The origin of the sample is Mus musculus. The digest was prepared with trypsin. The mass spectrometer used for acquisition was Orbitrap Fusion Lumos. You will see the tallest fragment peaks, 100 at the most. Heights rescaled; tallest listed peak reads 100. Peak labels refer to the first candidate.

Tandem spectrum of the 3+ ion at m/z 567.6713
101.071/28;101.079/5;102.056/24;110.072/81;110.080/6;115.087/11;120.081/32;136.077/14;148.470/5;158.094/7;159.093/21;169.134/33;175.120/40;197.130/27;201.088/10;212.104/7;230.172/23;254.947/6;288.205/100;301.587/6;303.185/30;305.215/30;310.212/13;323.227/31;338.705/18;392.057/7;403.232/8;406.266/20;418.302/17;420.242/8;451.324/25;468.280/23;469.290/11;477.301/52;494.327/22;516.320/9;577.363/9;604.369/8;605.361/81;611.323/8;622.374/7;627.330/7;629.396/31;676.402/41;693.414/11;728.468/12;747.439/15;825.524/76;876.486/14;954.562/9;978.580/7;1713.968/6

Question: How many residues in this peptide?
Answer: Residue count: 13.

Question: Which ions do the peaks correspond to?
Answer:
175.120: y1+ +R
288.205: y2+ +L
403.232: y3+ +D
516.320: y4+ +L
629.396: y5+ +I
728.468: y6+ +V
825.524: y7+ +P
954.562: y8+ +E
406.266: b1+ +[+304.2071]-T
477.301: b2+ +A
605.361: b3+ +Q
676.402: b4+ +A
747.439: b5+ +A
876.486: b6+ +E
158.094: y1-NH3+
577.363: a3+
169.134: internal PV-CO
197.130: internal PV
201.088: internal AE
310.212: internal PVI
101.071: immonium Q
102.056: immonium E
305.215: intact tag

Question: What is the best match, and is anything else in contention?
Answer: [+304.2071]-TAQAAEPVILDLR
Est. probability: 0.99

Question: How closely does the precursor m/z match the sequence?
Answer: Referenced to the computed m/z of 567.6671, the error is +7.5 ppm.

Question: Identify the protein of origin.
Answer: Disabled homolog 1 (Dab1, P97318), residues 143 to 155.